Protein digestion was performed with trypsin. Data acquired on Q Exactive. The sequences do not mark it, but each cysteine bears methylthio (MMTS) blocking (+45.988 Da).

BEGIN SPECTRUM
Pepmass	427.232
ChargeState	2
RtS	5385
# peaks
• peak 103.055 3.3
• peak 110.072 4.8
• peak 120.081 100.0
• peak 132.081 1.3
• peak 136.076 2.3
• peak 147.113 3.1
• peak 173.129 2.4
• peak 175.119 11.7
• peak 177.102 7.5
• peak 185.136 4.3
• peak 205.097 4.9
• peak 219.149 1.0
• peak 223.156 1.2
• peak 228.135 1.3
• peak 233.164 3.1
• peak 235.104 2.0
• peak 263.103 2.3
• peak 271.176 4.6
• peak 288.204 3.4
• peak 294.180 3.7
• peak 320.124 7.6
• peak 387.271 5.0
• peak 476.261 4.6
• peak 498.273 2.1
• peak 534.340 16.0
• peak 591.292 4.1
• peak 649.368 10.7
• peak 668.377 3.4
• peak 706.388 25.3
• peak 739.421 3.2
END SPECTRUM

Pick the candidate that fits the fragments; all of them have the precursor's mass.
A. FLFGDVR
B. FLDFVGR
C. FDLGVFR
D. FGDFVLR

Answer: D

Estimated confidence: high, 99%
What each peak is:
m/z 175.119: y1
m/z 288.204: y2
m/z 387.271: y3
m/z 534.340: y4
m/z 649.368: y5
m/z 706.388: y6
m/z 205.097: b2
m/z 320.124: b3
m/z 271.176: y2-NH3
m/z 177.102: a2
m/z 263.103: internal-DF
m/z 120.081: immonium F